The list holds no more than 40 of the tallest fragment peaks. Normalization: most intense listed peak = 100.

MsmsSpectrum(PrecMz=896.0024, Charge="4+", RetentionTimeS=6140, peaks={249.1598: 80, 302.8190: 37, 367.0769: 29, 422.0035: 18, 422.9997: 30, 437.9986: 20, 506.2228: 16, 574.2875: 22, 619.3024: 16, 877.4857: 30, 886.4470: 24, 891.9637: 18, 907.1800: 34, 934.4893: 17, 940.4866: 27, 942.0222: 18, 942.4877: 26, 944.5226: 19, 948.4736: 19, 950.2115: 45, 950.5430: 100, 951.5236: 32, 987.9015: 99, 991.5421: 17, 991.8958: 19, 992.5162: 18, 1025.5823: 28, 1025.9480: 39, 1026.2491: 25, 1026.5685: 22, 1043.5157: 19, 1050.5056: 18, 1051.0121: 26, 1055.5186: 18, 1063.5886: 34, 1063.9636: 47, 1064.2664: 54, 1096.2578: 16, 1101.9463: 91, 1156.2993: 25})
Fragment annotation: y15++ 877.4857; y16++ 942.0222; y23+++ 907.1800; y24+++ 950.2115; y25+++ 987.9015; y26+++ 1025.5823; y27+++ 1063.5886; y28+++ 1101.9463; y29+++ 1156.2993; b4 506.2228; b5 619.3024; a2 249.1598; y24+++ isotope 950.5430
Best candidate: LYDNLLEQNLIRVIEPFSRVQIEHISSLIK at M+1
Confidence in the match: 0.75
Observed mass: 3579.980 Da (M+1 peak)

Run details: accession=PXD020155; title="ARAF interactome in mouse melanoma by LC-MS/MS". In terms of species, the sample is from Mus musculus. Experimental condition: strain: NRAS-mutated mouse melanoma cells; material: cultured melanoma cells; medium: HAM F-12 with 10% fetal bovine serum; extract: anti-ARAF immunoprecipitation, on-bead tryptic digest. enzyme=trypsin. The instrument in this experiment was Q Exactive HF-X; ions were fragmented by HCD.